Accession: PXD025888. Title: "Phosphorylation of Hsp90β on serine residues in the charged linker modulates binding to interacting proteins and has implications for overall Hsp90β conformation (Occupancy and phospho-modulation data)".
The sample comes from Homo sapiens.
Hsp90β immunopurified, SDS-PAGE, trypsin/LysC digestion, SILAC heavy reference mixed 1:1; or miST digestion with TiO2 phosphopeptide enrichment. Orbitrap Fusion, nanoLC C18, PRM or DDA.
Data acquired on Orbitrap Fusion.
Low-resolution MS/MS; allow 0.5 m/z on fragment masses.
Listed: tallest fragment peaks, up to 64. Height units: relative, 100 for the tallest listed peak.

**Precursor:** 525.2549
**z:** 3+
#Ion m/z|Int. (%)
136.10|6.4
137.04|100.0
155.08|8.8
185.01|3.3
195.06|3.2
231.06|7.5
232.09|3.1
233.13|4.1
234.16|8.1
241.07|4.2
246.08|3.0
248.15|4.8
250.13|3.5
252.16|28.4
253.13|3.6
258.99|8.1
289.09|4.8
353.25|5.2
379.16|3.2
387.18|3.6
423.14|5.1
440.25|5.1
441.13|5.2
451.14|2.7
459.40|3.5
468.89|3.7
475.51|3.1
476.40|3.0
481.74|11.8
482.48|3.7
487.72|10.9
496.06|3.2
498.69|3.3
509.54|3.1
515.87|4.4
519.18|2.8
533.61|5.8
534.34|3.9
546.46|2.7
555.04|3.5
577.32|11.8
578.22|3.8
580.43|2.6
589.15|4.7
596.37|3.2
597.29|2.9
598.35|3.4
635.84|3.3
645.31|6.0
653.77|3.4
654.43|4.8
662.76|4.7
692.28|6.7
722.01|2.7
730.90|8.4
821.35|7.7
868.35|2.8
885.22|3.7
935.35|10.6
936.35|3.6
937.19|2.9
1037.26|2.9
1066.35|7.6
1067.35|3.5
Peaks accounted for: y1+ (155.08) | y2+ (252.16) | y3+ (353.25) | y4+ (440.25) | y5+ (577.32) | y6+ (692.28) | y7+ (821.35) | y8+ (935.35) | y9+ (1066.35) | y10++ (598.35) | y11++ (662.76) | y12++ (730.90) | y12+++ (487.72) | b2+ (250.13) | b3+ (379.16) | y1-H2O+ (137.04) | y2-H2O+ (234.16) | y12-H2O+++ (481.74) | b2-NH3+ (233.13) | y5+ M+1 (578.22) | y8+ M+1 (936.35) | y9+ M+1 (1067.35)
Assignment: IK[+8.0142]EEMNEDHSTPK[+8.0142]
Confidence: very high
Elemental formula: C52[13C]12H104N14[15N]4O25S
Theoretical neutral mass: 1572.7425 Da
Precursor mass error: +0.3 ppm
Intensity explained: 61%
Source protein: Serine/threonine-protein kinase TAO3 (TAOK3, Q9H2K8)
Residues: 563-575
Order not fixed by the main ion series: none